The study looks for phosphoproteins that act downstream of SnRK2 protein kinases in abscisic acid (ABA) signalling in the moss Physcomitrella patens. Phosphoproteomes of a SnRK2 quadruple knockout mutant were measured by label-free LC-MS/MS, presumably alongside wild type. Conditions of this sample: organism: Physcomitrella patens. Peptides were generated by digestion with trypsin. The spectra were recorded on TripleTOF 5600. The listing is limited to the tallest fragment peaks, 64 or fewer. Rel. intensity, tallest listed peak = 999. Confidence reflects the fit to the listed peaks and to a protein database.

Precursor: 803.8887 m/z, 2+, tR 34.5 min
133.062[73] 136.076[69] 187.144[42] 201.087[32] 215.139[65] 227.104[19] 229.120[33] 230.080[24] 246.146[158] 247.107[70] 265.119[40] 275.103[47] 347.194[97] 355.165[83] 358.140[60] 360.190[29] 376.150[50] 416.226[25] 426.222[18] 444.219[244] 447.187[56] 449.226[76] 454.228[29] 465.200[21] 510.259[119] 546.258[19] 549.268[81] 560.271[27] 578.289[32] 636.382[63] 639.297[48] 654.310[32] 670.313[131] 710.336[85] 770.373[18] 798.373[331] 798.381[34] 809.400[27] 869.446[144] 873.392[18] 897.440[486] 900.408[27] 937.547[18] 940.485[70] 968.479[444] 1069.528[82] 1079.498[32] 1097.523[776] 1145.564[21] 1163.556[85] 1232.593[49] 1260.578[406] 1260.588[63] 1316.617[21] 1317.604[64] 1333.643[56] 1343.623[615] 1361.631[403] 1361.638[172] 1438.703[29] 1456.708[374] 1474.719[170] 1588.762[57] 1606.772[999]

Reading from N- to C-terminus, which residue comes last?
N (asparagine).

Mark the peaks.
y1 = 133.062; y2 = 246.146; y3 = 347.194; y4 = 510.259; y5 = 639.297; y6 = 710.336; y7 = 809.400; y10 = 1163.556; b4 = 444.219; b6 = 670.313; b7 = 798.373; b8 = 897.440; b8++ = 449.226; b9 = 968.479; b10 = 1097.523; b10++ = 549.268; b11 = 1260.588; b12 = 1361.631; b13 = 1474.719; y2-NH3 = 229.120; y10-H2O = 1145.564; b10-H2O = 1079.498; b12-H2O = 1343.623; b13-H2O = 1456.708; a4 = 416.226; a8 = 869.446; a9 = 940.485; a10 = 1069.528; a11 = 1232.593; a12 = 1333.643; precursor = 1606.772; int(TL-CO) = 187.144; int(AE) = 201.087; int(TL) = 215.139; int(PE) = 227.104; int(YT-H2O) = 247.107; int(YT) = 265.119; int(PEQV) = 454.228; int(AEYT) = 465.200; int(PEQVAE) = 654.310; imm Y = 136.076

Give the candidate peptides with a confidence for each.
DRATPEQVAEYTLN (confidence 0.99)

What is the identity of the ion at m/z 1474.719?
It is b13 at m/z 1474.719: the first 13 residues (DRATPEQVAEYTL), charge 1+.

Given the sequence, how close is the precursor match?
The computed m/z is 803.8890; the error is therefore -0.4 ppm.